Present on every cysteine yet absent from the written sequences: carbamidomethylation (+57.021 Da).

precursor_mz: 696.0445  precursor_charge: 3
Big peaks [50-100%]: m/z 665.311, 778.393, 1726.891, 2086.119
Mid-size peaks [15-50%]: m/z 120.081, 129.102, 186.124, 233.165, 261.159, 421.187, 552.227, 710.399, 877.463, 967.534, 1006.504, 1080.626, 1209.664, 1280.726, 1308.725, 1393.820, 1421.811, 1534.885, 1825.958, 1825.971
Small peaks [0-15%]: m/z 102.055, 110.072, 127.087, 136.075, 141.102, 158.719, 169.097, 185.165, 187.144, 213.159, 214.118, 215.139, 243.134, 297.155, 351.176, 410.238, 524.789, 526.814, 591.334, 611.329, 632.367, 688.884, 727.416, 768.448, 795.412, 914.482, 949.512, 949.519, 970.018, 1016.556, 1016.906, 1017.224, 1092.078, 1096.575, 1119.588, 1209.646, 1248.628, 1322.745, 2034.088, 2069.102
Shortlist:
  FLVHNVKELEVLLMCNK: 0.99
Modified residues: only the fixed ones
Elemental formula: C94H156N24O25S2
Monoisotopic mass: 2085.1115 Da
Mass error: +0.1 ppm
Share of listed intensity explained: 84%
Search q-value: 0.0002
Protein: Large ribosomal subunit protein eL32 (RPL32, P62910)
Observed mass: 2085.112 Da
Order not shown by the fragments: N16-K17
Fragment ions: immonium E 102.06, immonium H 110.07, immonium F 120.08, y1-18 129.10, LV-28 internal 185.17, NV-28 internal 186.12, LV internal 213.16, NV internal 214.12, EL-28 internal 215.14, a2 233.17, EL internal 243.13, b2 261.16, VHN internal 351.18, y3 421.19, y4 552.23, b5 611.33, y5 665.31, b6 710.40, y6 778.39, y13^2 795.41, y7 877.46, b8-18 949.52, b8 967.53, y16^2 970.02, y8 1006.50, b9 1080.63, y9 1119.59, b10 1209.66, y10 1248.63, a11 1280.73, b11 1308.73, a12 1393.82, b12 1421.81, b13 1534.89, y14 1726.89, b15 1825.97, p 2086.12

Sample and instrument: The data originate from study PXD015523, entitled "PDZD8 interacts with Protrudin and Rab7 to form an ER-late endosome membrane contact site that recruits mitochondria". Sampled organism(s): Homo sapiens. Digestion of the proteins employed trypsin. Instrument | Q Exactive Plus. Fragments with a clear isotope pattern were recalculated as singly charged ions.